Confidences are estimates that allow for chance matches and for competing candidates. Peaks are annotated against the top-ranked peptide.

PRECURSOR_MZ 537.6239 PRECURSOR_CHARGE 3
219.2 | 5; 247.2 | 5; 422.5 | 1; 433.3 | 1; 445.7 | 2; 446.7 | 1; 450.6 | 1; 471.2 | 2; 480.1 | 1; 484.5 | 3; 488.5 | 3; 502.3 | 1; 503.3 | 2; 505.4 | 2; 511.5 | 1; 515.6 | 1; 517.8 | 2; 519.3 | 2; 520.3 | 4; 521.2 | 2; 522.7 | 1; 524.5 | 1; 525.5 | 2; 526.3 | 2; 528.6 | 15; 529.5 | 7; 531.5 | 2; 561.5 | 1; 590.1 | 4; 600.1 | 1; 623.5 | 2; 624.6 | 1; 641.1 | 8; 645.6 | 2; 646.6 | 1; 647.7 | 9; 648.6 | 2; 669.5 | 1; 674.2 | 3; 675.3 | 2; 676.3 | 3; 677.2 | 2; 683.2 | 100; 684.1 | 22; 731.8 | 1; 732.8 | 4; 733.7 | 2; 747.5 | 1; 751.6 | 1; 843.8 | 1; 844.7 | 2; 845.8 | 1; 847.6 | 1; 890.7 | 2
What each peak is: {"y4": 526.3, "y5 +P": 623.5, "y11++": 590.1, "y12++ +N[+0.9840]": 647.7, "y13++ +A": 683.2, "b2 +FV": 247.2, "b13++": 676.3, "a2": 219.2}
Top candidate: FVAN[+0.9840]GSGLLQPHELK
Match confidence: 95%
Mods: deamidation on N4
Matched intensity: 52%
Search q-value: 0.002
Protein's organism: Selaginella moellendorffii
Order not shown by the fragments: F1-V2, G5-Q10, H12-E13, L14-K15

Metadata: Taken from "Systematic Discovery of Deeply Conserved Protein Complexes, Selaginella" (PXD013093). The material is from Selaginella moellendorffii. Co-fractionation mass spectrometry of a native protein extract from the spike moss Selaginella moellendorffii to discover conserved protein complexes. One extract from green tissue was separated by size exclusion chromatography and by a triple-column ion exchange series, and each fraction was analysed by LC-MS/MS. Sample details: run type: fraction series; material: green tissue; extract: native protein extract, size exclusion chromatography; fraction: SEC fraction 20. The protease used was trypsin. The experiment used Orbitrap Fusion Lumos as its mass spectrometer. Fragment masses are of low resolution, good to about 0.5 m/z.